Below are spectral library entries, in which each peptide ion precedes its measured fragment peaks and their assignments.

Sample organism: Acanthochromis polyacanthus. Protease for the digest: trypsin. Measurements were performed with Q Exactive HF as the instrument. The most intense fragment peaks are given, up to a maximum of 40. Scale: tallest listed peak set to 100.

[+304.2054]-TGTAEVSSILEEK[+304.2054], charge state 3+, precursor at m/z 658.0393
102.055[25] "imm(E)", 139.087[13], 141.103[11], 143.100[18], 145.110[14], 147.108[16], 149.116[8], 157.060[7]
161.111[9], 173.129[10], 175.119[12], 199.180[5], 201.183[65], 203.183[15], 205.191[18], 215.139[15] "LE-CO internal"
219.194[52], 221.194[9], 223.201[19], 238.118[5], 243.134[23] "LE internal", 259.093[8] "EE internal", 305.210[21] "tag ion", 344.165[8]
406.256[5] "b1", 451.316[64] "y1", 562.349[18] "y2-H2O", 564.327[15] "b3", 580.357[55] "y2", 635.363[26] "b4", 691.391[15] "y3-H2O", 709.403[52] "y3"
764.407[100] "b5", 822.485[45] "y4", 863.475[22] "b6", 932.497[13] "b7-H2O", 1001.523[15], 1019.530[58] "b8-H2O", 1037.545[17] "b8", 1132.607[10] "b9-H2O"
Probability: 99%

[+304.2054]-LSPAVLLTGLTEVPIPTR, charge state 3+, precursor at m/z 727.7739
110.071[22], 136.076[29], 139.086[24], 141.103[21], 143.099[33], 145.111[34], 147.108[41], 149.117[24]
160.088[22], 161.110[30], 162.094[28], 166.102[42], 175.119[36] "y1", 183.149[18], 201.183[98], 203.183[20]
205.191[30], 219.193[79], 221.194[19], 223.201[19], 255.086[29], 257.091[36], 259.092[40], 305.209[43] "tag ion"
323.220[28], 356.192[28] "y3-NH3", 373.217[36] "y3", 418.294[39] "b1", 451.316[51], 505.328[27] "b2", 583.356[90] "y5", 605.323[25]
673.415[46] "b4", 682.426[35] "y6", 772.483[100] "b5", 811.465[23] "y7", 885.568[60] "b6", 912.515[44] "y8", 1082.616[27] "y10", 1183.659[20] "y11"
Probability: 99%

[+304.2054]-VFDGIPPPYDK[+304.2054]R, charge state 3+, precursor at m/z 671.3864
110.071[22], 126.055[17], 136.076[31] "imm(Y)", 139.086[24], 141.103[24], 143.100[41], 145.110[32], 147.108[33]
149.117[18], 157.097[11], 161.110[25], 165.117[18], 175.119[29] "y1", 201.183[100], 203.184[15], 205.190[33]
219.193[66], 221.194[13], 223.200[25], 263.102[10] "FD internal", 288.201[13], 305.210[43] "tag ion", 320.124[21] "FDG internal", 322.237[15]
376.287[16] "a1", 404.279[84] "b1", 451.315[24], 540.313[15] "y6++", 551.345[11] "b2", 570.252[14] "PPPYD internal", 588.839[26] "y7++", 607.416[46] "y2"
646.350[11], 666.374[32] "b3", 723.395[71] "b4", 808.487[23] "a5", 836.479[42] "b5", 982.559[31] "y5", 1079.617[39] "y6", 1176.667[42] "y7"
Probability: 99%

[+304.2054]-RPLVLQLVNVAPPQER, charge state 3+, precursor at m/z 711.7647
101.071[20] "imm(Q)", 110.072[20], 136.076[22], 141.103[12], 143.099[11], 145.111[10], 147.108[10], 175.119[71] "y1"
186.124[12] "VN-CO internal", 201.183[26], 205.190[9], 214.118[20] "VN internal", 219.194[18], 305.211[10] "tag ion", 420.238[21], 442.305[10] "b5++"
451.316[19], 492.337[8], 506.333[55] "b6++", 529.273[18] "y4", 533.322[12], 562.876[26] "b7++", 566.290[9], 609.301[23] "y5-NH3"
612.410[10] "b8++", 626.325[100] "y5", 669.432[13] "b9++", 696.383[11], 697.363[68] "y6", 770.516[12] "b4", 796.430[24] "y7", 883.604[22] "b5"
910.473[70] "y8", 921.449[11], 1009.543[25] "y9", 1010.533[12], 1011.667[34] "b6", 1096.749[10], 1122.625[8] "y10", 1124.756[14]
Probability: 99%

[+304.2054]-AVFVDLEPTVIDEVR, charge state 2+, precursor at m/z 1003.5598
105.851[6], 139.086[7], 141.102[7], 143.100[19], 145.109[19], 147.108[20], 149.116[8], 175.118[24] "y1"
183.149[8], 201.183[47], 205.190[8], 211.144[11], 213.441[9], 219.193[21], 227.102[7] "EP internal", 274.188[44] "y2"
280.165[41] "PTV-H2O internal", 298.177[19] "PTV internal", 305.210[8] "tag ion", 348.249[7] "a1", 376.247[100] "b1", 403.228[23] "y3", 447.322[8] "a2", 475.316[49] "b2"
522.349[8], 622.382[28] "b3", 721.450[9] "b4", 836.474[20] "b5", 928.506[40] "y8", 1078.607[10] "b7", 1079.587[7], 1170.622[23] "y10"
1172.653[6], 1285.660[23] "y11", 1384.723[11] "y12", 1531.801[11] "y13", 1532.779[19], 1630.863[6] "y14", 1631.857[7] "y14 isotope", 1701.877[28]
Probability: 99%